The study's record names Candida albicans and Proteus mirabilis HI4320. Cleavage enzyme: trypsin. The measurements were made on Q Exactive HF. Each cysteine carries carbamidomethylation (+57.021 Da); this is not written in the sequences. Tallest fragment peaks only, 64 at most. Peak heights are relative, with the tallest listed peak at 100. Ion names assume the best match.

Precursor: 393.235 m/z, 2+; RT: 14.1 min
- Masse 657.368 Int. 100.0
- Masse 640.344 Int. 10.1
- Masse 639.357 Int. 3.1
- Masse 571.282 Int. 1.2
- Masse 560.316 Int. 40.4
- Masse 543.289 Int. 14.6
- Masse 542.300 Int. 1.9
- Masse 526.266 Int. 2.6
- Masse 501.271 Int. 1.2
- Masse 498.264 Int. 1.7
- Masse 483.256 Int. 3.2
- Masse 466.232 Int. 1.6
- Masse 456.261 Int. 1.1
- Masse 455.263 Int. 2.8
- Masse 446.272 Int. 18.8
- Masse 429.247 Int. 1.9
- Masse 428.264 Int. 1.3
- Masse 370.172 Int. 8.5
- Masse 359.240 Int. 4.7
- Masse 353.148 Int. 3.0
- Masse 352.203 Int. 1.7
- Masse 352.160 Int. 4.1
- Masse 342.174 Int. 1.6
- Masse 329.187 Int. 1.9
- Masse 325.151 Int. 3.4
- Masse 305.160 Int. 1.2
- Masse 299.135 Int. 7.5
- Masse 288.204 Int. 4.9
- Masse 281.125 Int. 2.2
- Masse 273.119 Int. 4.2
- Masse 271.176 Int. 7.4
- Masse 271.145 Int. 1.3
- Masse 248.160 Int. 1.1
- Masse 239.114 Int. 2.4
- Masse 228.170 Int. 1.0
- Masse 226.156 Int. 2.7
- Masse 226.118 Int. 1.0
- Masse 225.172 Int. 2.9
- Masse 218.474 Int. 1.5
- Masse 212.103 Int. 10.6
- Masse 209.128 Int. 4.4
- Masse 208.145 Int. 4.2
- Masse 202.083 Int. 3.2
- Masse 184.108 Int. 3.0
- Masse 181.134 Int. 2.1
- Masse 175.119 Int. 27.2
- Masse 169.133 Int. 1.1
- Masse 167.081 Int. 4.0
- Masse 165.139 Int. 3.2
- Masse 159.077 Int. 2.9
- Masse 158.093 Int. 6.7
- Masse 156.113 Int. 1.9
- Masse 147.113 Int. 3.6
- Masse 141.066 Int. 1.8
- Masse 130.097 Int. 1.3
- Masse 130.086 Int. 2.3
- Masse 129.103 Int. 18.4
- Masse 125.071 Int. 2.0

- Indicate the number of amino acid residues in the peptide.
  Peptide length = 7 residues.

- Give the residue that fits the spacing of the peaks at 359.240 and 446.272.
  The step is 87.032; serine (S) has residue mass 87.032 and matches it.

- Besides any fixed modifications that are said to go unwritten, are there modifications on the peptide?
  The answer is no.

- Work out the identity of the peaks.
  int(SA-H2O) at 141.07, y1-NH3 at 158.09, int(SA) at 159.08, y1 at 175.12, int(PN-CO) at 184.11, int(NS) at 202.08, b2-H2O at 208.15, b2-NH3 at 209.13, int(PN) at 212.10, b2 at 226.16, y2-NH3 at 271.18, int(NSA) at 273.12, int(PNS-H2O) at 281.13, y2 at 288.20, int(PNS) at 299.14, y6^2 at 329.19, y3 at 359.24, int(PNSA) at 370.17, y4-H2O at 428.26, y4-NH3 at 429.25, y4 at 446.27, int(PNSAL) at 483.26, b5 at 498.26, y5-H2O at 542.30, y5-NH3 at 543.29, y5 at 560.32, y6-H2O at 639.36, y6-NH3 at 640.34, y6 at 657.37

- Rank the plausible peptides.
  1) KPNSALR (99%)

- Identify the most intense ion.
  The m/z 657.368 peak is y6, meaning the last 6 residues (PNSALR), charge 1+.